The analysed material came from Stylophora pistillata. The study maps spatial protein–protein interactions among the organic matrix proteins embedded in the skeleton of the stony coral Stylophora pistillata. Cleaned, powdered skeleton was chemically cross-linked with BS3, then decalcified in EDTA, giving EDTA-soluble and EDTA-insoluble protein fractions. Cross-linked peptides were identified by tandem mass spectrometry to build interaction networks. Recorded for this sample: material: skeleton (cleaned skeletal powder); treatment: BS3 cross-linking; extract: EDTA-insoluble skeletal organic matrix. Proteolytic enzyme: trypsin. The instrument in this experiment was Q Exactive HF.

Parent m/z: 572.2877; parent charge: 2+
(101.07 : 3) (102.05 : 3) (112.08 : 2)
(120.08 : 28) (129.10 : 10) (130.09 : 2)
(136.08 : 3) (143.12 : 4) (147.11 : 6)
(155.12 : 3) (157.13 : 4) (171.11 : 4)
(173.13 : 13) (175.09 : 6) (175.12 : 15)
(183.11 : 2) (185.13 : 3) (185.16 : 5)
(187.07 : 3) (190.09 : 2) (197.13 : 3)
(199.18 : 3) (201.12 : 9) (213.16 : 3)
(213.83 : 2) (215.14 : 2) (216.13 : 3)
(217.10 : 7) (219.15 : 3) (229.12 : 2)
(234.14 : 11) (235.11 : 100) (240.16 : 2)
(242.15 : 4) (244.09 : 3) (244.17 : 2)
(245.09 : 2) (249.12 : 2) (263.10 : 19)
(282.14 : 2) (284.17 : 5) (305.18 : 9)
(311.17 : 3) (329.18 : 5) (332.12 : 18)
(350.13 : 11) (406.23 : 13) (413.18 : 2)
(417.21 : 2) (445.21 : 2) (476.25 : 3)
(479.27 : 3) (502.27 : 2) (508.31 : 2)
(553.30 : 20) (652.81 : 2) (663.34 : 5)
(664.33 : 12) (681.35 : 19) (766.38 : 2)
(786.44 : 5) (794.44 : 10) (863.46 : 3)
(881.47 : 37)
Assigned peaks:
- Q immonium, 101.07
- F immonium, 120.08
- y(1)-H2O, 129.10
- y(1)-NH3, 130.09
- y(1), 147.11
- SL-CO internal, 173.13
- SL-H2O internal, 183.11
- SL internal, 201.12
- y(2)-H2O, 216.13
- y(2), 234.14
- a(2), 235.11
- LQ internal, 242.15
- b(2)-H2O, 245.09
- FT internal, 249.12
- b(2), 263.10
- y(3), 305.18
- SLQ-H2O internal, 311.17
- SLQ internal, 329.18
- b(3)-H2O, 332.12
- b(3), 350.13
- y(4), 406.23
- b(4)-H2O, 445.21
- FSLQ internal, 476.25
- y(5), 553.30
- y(6)-H2O, 663.34
- y(6)-NH3, 664.33
- y(6), 681.35
- y(7), 794.44
- y(8)-H2O, 863.46
- y(8), 881.47
Plausible peptides:
* DFSLQFTASK: 0.99
Mods: none; Calculated mass: 1142.5608 Da; Mass error: +0.1 ppm; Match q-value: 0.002; Species: Stylophora pistillata; Order taken from the database: D1-F2